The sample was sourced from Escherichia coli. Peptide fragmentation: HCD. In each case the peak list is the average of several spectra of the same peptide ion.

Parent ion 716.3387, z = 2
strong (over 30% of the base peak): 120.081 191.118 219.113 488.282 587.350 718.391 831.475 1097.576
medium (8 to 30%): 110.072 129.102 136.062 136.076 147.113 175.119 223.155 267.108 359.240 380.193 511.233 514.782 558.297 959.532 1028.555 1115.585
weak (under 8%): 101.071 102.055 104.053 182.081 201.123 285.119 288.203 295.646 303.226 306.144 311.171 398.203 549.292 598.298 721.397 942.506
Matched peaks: 101.071 [Q immonium], 102.055 [E immonium], 104.053 [M immonium], 120.081 [F immonium], 175.119 [y1], 191.118 [a2], 219.113 [b2], 288.203 [y2], 306.144 [b3], 359.240 [y3], 488.282 [y4], 514.782 [y9-H3PO4²⁺], 558.297 [y10-H3PO4²⁺], 587.350 [y5], 718.391 [y6], 831.475 [y7], 942.506 [y8-NH3], 959.532 [y8], 1028.555 [y9-H3PO4], 1115.585 [y10-H3PO4]
Rank 1: FASS(ph)QLMVEAIR
Confidence in the match: almost certain, 99%
Not ruled out: none found
Theoretical neutral mass: 1430.6629 Da
Cleavages seen: 10 of 11
Source protein: Thiazole synthase (thiG, P30139)
Protein positions: 20-31
Taxon: Escherichia coli